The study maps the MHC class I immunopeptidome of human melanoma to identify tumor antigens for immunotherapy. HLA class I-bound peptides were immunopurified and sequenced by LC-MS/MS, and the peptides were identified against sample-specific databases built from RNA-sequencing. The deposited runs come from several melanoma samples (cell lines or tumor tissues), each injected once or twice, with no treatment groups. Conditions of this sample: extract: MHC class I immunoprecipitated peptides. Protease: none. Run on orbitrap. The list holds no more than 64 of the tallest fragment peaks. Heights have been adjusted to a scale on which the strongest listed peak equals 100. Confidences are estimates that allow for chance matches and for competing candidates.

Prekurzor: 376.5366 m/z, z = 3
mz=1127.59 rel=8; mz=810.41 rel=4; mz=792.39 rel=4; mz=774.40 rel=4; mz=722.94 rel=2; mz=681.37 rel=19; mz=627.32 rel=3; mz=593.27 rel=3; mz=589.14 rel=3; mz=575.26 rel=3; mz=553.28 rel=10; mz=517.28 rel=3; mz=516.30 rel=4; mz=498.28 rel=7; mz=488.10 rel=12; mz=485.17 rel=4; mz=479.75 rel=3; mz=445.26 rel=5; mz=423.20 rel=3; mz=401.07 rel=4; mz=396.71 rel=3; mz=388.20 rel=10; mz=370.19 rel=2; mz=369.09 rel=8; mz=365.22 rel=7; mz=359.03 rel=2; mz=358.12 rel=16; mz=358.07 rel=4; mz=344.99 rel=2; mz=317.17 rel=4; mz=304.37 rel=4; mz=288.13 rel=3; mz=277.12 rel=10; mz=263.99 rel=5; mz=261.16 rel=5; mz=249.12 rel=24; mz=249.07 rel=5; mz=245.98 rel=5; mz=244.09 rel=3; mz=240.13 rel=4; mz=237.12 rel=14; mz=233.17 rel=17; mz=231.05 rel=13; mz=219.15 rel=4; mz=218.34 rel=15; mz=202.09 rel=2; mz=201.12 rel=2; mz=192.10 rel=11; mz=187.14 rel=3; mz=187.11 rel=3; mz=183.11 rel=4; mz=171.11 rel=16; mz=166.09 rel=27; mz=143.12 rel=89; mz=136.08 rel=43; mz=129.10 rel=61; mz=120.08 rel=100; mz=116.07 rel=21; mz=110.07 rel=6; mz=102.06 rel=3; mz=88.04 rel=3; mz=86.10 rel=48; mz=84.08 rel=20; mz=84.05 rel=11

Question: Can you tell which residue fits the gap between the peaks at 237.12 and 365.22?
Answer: The gap equals 128.10 and corresponds to lysine (K), which has a residue mass of 128.09.

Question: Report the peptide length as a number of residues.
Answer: The peptide has 10 residues.

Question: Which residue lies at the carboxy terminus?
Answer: Phenylalanine, F.

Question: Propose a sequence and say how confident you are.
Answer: AVFEKGMKAF
Confidence: 99%

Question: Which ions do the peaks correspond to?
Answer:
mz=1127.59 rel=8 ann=precursor; mz=810.41 rel=4 ann=y7; mz=792.39 rel=4 ann=?; mz=774.40 rel=4 ann=?; mz=722.94 rel=2 ann=?; mz=681.37 rel=19 ann=y6; mz=627.32 rel=3 ann=?; mz=593.27 rel=3 ann=?; mz=589.14 rel=3 ann=?; mz=575.26 rel=3 ann=?; mz=553.28 rel=10 ann=y5; mz=517.28 rel=3 ann=?; mz=516.30 rel=4 ann=?; mz=498.28 rel=7 ann=?; mz=488.10 rel=12 ann=?; mz=485.17 rel=4 ann=?; mz=479.75 rel=3 ann=?; mz=445.26 rel=5 ann=internal KGMK; mz=423.20 rel=3 ann=?; mz=401.07 rel=4 ann=?; mz=396.71 rel=3 ann=y7-H2O²⁺; mz=388.20 rel=10 ann=internal GMKA; mz=370.19 rel=2 ann=?; mz=369.09 rel=8 ann=?; mz=365.22 rel=7 ann=y3; mz=359.03 rel=2 ann=?; mz=358.12 rel=16 ann=?; mz=358.07 rel=4 ann=?; mz=344.99 rel=2 ann=?; mz=317.17 rel=4 ann=internal KGM; mz=304.37 rel=4 ann=?; mz=288.13 rel=3 ann=?; mz=277.12 rel=10 ann=?; mz=263.99 rel=5 ann=?; mz=261.16 rel=5 ann=?; mz=249.12 rel=24 ann=?; mz=249.07 rel=5 ann=?; mz=245.98 rel=5 ann=?; mz=244.09 rel=3 ann=?; mz=240.13 rel=4 ann=?; mz=237.12 rel=14 ann=y2; mz=233.17 rel=17 ann=?; mz=231.05 rel=13 ann=?; mz=219.15 rel=4 ann=?; mz=218.34 rel=15 ann=?; mz=202.09 rel=2 ann=?; mz=201.12 rel=2 ann=?; mz=192.10 rel=11 ann=?; mz=187.14 rel=3 ann=?; mz=187.11 rel=3 ann=?; mz=183.11 rel=4 ann=y3²⁺; mz=171.11 rel=16 ann=b2; mz=166.09 rel=27 ann=y1; mz=143.12 rel=89 ann=a2; mz=136.08 rel=43 ann=?; mz=129.10 rel=61 ann=?; mz=120.08 rel=100 ann=imm(F); mz=116.07 rel=21 ann=?; mz=110.07 rel=6 ann=?; mz=102.06 rel=3 ann=imm(E); mz=88.04 rel=3 ann=?; mz=86.10 rel=48 ann=?; mz=84.08 rel=20 ann=imm(K-NH3); mz=84.05 rel=11 ann=imm(E-H2O)

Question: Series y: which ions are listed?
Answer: y1, y2, y3, y5, y6 and y7.